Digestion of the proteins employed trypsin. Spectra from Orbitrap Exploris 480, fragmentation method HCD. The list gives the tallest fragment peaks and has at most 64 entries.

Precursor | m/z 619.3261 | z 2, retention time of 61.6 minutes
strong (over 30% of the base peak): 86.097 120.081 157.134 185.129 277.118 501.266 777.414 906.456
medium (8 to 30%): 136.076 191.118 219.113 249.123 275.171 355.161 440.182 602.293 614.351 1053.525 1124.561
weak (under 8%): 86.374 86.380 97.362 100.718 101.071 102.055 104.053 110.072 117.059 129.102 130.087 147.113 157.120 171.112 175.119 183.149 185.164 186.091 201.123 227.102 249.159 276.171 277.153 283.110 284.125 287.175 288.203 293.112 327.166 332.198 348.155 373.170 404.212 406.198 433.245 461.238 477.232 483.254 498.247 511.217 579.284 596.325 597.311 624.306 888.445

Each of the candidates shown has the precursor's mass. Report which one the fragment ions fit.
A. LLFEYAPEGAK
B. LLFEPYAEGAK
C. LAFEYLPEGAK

C. b and y ions that find a matching peak: 5 for A, 4 for B and 13 for C.

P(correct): 99%
Marked peaks: [(86.097, "immonium L/I"), (102.055, "immonium E"), (120.081, "immonium F"), (129.102, "y(1)-H2O"), (130.087, "y(1)-NH3"), (136.076, "immonium Y"), (147.113, "y(1)"), (157.134, "a(2)"), (185.129, "b(2)"), (191.118, "internal AF-CO"), (201.123, "y(2)-NH3"), (219.113, "internal AF"), (227.102, "internal PE"), (249.123, "internal FE-CO"), (249.159, "internal YL-CO"), (275.171, "y(3)"), (277.118, "internal FE"), (277.153, "internal YL"), (284.125, "internal PEG"), (293.112, "internal EY"), (332.198, "b(3)"), (348.155, "internal AFE"), (355.161, "internal PEGA"), (404.212, "y(4)"), (406.198, "internal EYL"), (433.245, "a(4)"), (440.182, "internal FEY"), (461.238, "b(4)"), (483.254, "y(5)-H2O"), (501.266, "y(5)"), (511.217, "internal AFEY"), (614.351, "y(6)"), (624.306, "b(5)"), (777.414, "y(7)"), (888.445, "y(8)-H2O"), (906.456, "y(8)"), (1053.525, "y(9)"), (1124.561, "y(10)")]